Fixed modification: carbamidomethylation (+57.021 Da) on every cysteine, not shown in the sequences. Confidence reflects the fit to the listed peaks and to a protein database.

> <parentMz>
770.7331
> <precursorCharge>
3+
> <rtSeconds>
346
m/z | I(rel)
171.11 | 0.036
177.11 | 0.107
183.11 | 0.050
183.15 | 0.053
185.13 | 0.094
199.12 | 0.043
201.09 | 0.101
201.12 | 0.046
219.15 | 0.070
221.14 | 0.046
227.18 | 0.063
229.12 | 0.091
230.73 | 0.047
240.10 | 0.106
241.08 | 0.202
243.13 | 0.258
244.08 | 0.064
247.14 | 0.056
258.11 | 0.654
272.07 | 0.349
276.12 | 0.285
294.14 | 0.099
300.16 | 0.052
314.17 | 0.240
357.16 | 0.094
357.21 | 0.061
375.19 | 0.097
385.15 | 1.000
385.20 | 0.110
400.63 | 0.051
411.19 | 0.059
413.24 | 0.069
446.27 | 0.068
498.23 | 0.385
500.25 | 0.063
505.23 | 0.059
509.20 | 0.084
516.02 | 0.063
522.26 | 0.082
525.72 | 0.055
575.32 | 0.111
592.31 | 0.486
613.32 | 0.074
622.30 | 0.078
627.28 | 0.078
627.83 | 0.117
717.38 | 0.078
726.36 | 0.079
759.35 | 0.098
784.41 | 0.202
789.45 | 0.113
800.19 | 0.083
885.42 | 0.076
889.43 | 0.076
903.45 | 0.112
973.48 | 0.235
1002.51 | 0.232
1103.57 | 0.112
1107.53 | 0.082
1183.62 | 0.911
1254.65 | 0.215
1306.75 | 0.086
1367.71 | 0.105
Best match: QCLLEAAELVPITLHLSCDK, probability 0.90
Cleavages seen: 4 of 19; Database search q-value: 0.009; Observed mass: 2309.177 Da; Residues whose order the peaks leave open: Q1-V10, P11-I12, T13-L14, H15-L16, S17-K20
Peak annotations:
b2-NH3+	272.07
LEA internal	314.17
b3-NH3+	385.15
AELV internal	413.24
b4-NH3+	498.23
y4+	509.20
y10++	592.31
b5-NH3+	627.28
y6+	759.35
y8+	973.48
y10+	1183.62

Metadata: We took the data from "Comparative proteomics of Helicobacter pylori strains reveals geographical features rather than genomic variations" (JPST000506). Sample details: organism: Helicobacter pylori. Enzyme: trypsin.